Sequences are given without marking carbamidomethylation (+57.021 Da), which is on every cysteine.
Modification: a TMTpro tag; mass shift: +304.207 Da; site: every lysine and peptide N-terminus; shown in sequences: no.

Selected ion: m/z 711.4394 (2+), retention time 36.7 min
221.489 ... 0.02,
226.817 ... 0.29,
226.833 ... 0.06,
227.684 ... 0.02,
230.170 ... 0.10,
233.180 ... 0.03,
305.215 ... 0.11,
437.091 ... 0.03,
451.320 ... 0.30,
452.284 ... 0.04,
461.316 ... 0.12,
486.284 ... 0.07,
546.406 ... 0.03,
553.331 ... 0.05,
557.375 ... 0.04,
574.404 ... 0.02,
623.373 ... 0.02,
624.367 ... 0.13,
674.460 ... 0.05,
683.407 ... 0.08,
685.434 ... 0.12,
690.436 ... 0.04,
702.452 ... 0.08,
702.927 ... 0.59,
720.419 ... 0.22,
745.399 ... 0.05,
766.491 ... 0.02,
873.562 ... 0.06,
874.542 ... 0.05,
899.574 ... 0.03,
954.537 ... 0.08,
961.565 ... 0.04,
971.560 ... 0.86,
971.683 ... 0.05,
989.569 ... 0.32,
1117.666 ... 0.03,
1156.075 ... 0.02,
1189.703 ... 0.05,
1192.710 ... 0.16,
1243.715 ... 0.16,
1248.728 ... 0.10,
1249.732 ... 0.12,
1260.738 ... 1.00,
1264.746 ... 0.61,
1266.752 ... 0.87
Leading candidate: RIQPGDK
Estimated confidence: very likely
Competing matches: none in contention
Theoretical neutral mass: 1420.8647 Da
Matched intensity: 37%
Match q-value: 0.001
Matched peaks:
ion	m/z
y1	451.32
y3	623.37
y4	720.42
y6	961.57
b1	461.32
b2	574.40
b3	702.45
b6	971.56
b6++	486.28
b2-NH3	557.38
b3-NH3	685.43
b6-NH3	954.54
a2	546.41
a3	674.46
precursor-NH3++	702.93
tag ion	305.22

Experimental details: The digesting enzyme was trypsin. Instrument | Orbitrap Fusion Lumos.